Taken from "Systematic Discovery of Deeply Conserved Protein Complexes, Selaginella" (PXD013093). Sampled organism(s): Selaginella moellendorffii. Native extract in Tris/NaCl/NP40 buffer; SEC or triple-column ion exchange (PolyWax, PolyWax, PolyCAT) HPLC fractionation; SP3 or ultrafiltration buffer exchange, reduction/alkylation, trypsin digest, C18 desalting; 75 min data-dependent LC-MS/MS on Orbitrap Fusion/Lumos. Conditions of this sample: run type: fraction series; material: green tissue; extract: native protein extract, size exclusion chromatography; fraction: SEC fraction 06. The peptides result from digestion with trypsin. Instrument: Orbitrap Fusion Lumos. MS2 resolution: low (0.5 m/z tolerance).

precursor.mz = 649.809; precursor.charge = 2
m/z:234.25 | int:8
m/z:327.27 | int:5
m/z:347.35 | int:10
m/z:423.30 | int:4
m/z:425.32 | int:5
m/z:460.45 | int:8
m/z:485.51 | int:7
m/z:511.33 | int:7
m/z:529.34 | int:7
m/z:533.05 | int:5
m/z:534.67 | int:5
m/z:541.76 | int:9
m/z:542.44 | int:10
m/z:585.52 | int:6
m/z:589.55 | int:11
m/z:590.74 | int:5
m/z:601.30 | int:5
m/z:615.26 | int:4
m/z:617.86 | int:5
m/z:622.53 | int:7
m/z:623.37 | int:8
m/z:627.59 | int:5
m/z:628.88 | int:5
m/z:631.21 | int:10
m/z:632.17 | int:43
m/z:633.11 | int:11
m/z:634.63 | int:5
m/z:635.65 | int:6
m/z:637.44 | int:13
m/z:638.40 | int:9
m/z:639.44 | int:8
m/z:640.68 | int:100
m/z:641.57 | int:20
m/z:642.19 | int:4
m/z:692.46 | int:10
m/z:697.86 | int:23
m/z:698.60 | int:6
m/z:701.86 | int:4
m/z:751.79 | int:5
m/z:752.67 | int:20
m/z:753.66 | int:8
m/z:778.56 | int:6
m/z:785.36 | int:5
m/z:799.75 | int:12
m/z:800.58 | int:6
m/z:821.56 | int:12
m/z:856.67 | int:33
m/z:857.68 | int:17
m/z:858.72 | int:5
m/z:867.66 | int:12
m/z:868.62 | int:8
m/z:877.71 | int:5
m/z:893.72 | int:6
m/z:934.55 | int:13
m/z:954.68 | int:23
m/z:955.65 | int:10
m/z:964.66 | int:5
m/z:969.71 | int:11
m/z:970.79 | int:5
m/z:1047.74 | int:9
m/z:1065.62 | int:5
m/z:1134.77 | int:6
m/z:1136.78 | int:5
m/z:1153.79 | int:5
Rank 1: ESQSDYEILSK
Posterior probability: 0.99
Formula: C55H87N13O23 | Matched intensity: 42% | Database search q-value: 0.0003 | Precursor neutral mass: 1297.603 Da | Order not fixed by the main ion series: S2-Q3, S10-K11
Explained peaks: y2+ (234.25), b3-H2O+ (327.27), y3+ (347.35), y4+ (460.45), b5-H2O+ (529.34), y10++ (585.52), y5+ (589.55), y5+ isotope (590.74), precursor-H2O++ (640.68), b6-H2O+ (692.46), y6+ (752.67), y6+ isotope (753.66), b7-H2O+ (821.56), y7+ (867.66), y7+ isotope (868.62), b8-H2O+ (934.55), y8+ (954.68), y8+ isotope (955.65), b9+ (1065.62), b10-H2O+ (1134.77)